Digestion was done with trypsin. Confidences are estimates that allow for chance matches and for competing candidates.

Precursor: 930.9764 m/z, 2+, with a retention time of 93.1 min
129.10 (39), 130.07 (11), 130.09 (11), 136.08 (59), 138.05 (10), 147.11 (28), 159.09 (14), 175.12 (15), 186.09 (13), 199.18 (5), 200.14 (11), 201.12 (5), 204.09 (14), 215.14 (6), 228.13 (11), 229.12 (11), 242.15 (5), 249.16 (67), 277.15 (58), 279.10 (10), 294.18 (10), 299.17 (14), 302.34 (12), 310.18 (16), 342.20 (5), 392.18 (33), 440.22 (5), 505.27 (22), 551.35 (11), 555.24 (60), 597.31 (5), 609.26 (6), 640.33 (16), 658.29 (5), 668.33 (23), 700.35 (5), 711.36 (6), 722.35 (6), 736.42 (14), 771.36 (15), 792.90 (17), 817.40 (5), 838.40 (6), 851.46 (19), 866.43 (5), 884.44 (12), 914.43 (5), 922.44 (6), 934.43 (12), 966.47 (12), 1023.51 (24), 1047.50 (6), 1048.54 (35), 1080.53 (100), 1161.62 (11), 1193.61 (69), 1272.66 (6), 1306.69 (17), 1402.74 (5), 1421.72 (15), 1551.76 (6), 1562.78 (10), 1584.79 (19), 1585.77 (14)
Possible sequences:
* NAIC(cam)LQLPIGKEDDFK (prob. 99%)
Theoretical neutral mass: 1859.9451 Da; Precursor error: -3.7 ppm; Matched intensity: 26%; Observed mass: 1859.938 Da
Explained peaks: y1-18 at 129.10; y1-17 at 130.09; y1 at 147.11; b2 at 186.09; y2-17 at 277.15; y2 at 294.18; b3 at 299.17; y3-17 at 392.18; int PIGKED at 640.33; b6 at 700.35; y7 at 838.40; y9 at 1048.54; y10 at 1161.62; y11-17 at 1272.66; y13 at 1562.78